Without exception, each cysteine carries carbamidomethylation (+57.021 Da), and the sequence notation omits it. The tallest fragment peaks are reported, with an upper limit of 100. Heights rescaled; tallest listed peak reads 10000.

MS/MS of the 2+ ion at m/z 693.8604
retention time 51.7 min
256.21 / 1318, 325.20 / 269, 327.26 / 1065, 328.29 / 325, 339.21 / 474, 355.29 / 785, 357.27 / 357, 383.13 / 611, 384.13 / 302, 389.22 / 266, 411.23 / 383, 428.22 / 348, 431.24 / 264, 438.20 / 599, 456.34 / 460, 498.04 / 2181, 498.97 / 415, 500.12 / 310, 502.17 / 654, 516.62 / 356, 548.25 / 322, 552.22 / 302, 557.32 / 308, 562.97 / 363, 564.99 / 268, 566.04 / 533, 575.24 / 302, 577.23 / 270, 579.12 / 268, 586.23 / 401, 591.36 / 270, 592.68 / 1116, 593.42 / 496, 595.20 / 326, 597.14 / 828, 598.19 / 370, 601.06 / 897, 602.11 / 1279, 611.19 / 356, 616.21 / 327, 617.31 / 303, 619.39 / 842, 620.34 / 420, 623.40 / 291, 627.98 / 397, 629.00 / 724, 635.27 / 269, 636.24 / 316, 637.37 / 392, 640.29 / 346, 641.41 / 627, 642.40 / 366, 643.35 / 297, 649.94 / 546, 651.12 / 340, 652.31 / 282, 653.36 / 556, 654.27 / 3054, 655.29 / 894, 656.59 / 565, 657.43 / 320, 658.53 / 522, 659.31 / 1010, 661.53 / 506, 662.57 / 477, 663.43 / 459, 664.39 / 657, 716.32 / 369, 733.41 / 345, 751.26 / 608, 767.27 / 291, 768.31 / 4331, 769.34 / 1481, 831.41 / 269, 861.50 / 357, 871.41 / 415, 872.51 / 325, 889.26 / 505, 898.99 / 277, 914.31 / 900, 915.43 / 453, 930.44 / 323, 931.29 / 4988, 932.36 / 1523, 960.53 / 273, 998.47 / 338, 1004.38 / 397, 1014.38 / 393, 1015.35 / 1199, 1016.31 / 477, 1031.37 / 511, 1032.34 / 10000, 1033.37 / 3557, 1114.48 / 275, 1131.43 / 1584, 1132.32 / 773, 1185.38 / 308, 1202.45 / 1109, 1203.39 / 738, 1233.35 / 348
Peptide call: LAAVTYNGVDNNK[+8.0142]
Match confidence: 0.99
Modified residues: a heavy SILAC label on K13; Chemical formula: C53[13C]6H95N15[15N]2O21; Theoretical neutral mass: 1385.7030 Da; Share of listed intensity explained: 67%; Cleavages seen: 9 of 12; Taxon: Homo sapiens; Neutral mass: 1385.706 Da; Order taken from the database: L1-A2, N11-K13
What each peak is:
* 256.21 = b3
* 327.26 = a4
* 383.13 = y3
* 428.22 = a5
* 438.20 = b5-H2O
* 498.04 = y4
* 498.97 = y4 isotope
* 592.68 = y11-H2O²⁺
* 597.14 = y5
* 598.19 = y5 isotope
* 602.11 = y11²⁺ or b6-NH3
* 619.39 = b6
* 620.34 = b6 isotope
* 636.24 = y6-H2O
* 654.27 = y6
* 655.29 = y6 isotope
* 716.32 = b7-NH3
* 733.41 = b7
* 751.26 = y7-NH3
* 768.31 = y7
* 769.34 = y7 isotope
* 871.41 = b9-H2O
* 889.26 = b9
* 914.31 = y8-NH3
* 915.43 = y8-NH3 isotope
* 931.29 = y8
* 932.36 = y8 isotope
* 1004.38 = b10
* 1014.38 = y9-H2O
* 1015.35 = y9-NH3
* 1016.31 = y9-NH3 isotope
* 1032.34 = y9
* 1033.37 = y9 isotope
* 1131.43 = y10
* 1132.32 = y10 isotope
* 1202.45 = y11
* 1203.39 = y11 isotope

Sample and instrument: organism=Homo sapiens. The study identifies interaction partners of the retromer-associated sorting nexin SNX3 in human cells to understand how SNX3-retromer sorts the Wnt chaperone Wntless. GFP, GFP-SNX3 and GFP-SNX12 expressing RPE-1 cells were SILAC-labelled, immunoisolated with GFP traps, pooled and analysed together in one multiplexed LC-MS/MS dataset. The sample: strain: RPE-1; material: cell lysate; extract: GFP nanotrap immunoprecipitation; silac channels: GFP (light), GFP-SNX3 (medium), GFP-SNX12 (heavy). enzyme=trypsin. Spectra were acquired by CID fragmentation; the instrument was LTQ Orbitrap Velos. Fragment masses are of low resolution, good to about 0.5 m/z.